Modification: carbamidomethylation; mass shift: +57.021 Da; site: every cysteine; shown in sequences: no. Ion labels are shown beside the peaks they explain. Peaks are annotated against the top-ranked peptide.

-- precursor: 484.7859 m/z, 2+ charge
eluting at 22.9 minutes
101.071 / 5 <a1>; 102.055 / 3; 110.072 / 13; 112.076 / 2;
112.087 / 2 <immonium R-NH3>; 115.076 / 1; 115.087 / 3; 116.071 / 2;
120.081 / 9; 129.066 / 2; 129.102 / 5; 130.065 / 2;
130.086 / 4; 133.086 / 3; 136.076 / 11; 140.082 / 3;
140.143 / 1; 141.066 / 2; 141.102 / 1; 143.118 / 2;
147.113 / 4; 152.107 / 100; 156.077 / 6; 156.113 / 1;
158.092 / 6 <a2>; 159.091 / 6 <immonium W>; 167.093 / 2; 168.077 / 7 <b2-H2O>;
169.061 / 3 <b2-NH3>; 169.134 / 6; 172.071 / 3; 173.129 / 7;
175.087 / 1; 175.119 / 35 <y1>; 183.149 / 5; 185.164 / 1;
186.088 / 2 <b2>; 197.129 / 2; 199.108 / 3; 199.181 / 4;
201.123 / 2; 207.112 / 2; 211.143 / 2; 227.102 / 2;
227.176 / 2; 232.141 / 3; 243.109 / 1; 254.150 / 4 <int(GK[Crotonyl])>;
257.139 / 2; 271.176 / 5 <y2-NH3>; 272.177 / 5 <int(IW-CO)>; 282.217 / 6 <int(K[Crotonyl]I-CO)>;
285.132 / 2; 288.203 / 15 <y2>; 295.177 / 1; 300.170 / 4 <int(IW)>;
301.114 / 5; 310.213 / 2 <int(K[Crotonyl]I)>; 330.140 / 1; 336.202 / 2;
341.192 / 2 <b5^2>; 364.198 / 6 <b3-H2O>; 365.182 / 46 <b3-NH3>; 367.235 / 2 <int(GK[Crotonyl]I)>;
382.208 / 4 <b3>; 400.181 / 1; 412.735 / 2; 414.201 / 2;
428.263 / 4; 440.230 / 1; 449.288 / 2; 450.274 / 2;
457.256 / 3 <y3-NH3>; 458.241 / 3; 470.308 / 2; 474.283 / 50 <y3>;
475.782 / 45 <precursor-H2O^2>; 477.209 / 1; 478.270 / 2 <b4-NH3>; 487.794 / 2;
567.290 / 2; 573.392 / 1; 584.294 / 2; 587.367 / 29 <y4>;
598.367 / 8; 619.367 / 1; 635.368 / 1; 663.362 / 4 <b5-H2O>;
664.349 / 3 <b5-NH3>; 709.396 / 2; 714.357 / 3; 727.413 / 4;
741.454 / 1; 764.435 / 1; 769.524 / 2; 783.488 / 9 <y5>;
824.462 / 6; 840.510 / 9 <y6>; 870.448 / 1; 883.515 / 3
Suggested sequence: QGK[Crotonyl]IWIR - 0.99
Theoretical neutral mass: 967.5603 Da; Error: -3.2 ppm; Bond coverage: 6 of 6; Precursor neutral mass: 967.557 Da; Order not shown by the fragments: none

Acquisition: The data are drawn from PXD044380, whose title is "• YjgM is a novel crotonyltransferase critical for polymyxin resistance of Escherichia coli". Organism(s): Escherichia coli. Digest: trypsin. MS/MS on Q Exactive, fragmentation by HCD.